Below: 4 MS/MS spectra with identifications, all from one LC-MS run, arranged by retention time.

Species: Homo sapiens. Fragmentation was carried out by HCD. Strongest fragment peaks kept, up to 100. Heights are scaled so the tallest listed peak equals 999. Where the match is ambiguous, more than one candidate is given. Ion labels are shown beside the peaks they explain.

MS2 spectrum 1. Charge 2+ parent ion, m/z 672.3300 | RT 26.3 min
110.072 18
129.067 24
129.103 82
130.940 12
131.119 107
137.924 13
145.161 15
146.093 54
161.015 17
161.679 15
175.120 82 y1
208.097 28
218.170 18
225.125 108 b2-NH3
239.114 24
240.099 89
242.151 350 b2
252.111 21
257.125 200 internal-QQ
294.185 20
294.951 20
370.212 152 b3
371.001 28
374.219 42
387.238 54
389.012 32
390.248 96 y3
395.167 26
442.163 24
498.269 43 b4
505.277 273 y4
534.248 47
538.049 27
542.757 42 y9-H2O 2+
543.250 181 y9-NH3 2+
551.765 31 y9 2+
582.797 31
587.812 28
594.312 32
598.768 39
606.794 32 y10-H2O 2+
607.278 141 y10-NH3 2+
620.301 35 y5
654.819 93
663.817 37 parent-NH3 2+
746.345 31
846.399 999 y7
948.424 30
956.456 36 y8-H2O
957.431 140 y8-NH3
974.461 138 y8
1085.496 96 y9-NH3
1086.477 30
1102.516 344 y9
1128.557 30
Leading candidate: LQQQPEDDSKR - 90%
Chemical formula: C54H90N18O22; Calculated mass: 1342.6477 Da; Bond coverage: 7 of 10; Neutral mass: 1342.645 Da

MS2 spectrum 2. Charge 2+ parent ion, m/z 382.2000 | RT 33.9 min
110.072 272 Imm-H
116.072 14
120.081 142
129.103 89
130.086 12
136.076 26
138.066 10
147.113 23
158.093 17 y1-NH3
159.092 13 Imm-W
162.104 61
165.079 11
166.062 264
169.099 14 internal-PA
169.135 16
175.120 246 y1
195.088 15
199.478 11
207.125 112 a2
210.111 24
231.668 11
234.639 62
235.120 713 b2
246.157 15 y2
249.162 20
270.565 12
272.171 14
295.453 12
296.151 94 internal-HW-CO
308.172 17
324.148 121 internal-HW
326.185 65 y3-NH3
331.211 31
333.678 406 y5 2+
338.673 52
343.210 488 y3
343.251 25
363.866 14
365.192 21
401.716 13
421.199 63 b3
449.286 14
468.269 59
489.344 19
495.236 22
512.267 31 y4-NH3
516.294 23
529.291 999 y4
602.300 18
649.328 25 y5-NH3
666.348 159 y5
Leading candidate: PHWPAR - 90%
Chemical formula: C36H50N12O7; Calculated mass: 762.3925 Da; Bond coverage: 5 of 5; Neutral mass: 762.385 Da

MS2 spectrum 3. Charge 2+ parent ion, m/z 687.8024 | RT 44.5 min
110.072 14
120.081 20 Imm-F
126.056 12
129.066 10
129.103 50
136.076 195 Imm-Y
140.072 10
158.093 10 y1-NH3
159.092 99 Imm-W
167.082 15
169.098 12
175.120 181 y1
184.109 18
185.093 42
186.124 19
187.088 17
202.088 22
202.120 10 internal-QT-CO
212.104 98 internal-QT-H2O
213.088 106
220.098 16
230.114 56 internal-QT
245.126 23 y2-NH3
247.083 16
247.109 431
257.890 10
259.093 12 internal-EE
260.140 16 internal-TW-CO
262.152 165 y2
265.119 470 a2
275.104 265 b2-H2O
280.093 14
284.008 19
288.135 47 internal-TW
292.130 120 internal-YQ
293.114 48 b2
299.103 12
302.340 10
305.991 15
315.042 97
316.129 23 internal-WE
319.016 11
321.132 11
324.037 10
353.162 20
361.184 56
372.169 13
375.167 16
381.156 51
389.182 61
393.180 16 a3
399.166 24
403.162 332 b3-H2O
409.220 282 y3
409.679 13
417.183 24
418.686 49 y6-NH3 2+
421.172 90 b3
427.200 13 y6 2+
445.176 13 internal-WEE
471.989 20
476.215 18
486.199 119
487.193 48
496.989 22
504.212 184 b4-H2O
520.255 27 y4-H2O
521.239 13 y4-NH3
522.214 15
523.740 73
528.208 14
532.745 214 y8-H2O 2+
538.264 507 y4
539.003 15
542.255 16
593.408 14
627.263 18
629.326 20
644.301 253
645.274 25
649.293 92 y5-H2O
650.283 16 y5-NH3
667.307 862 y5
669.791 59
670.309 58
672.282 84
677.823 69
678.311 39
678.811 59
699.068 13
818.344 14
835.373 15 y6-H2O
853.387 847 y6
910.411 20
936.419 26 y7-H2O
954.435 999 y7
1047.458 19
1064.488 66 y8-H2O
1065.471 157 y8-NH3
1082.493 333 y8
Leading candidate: Q[+0.9840]YQTWEEFSR - 99%
Chemical formula: C62H83N15O21; Calculated mass: 1373.5888 Da; Bond coverage: 8 of 9; Neutral mass: 1373.590 Da

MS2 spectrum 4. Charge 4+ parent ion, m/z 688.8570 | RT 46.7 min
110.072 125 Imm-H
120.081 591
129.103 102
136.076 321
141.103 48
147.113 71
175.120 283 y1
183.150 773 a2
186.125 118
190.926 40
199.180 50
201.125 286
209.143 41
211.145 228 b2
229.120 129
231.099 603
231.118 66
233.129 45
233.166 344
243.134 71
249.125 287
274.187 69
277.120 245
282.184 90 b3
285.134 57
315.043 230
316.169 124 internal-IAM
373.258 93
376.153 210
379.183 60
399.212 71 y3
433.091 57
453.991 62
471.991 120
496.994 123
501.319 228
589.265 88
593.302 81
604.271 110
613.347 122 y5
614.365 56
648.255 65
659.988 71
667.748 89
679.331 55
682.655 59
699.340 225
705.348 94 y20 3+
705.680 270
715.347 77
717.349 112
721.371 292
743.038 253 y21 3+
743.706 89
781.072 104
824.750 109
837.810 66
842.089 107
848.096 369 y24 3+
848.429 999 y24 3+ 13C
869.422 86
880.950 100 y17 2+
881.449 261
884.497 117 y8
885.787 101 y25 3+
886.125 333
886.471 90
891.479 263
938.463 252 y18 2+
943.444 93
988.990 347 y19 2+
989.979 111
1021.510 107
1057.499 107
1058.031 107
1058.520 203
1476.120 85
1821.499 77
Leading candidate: PIAMLLHTDGAHERPGGDATVTISHR - 90%
Chemical formula: C117H190N38O37S; Calculated mass: 2751.3875 Da; Bond coverage: 12 of 25; Neutral mass: 2751.399 Da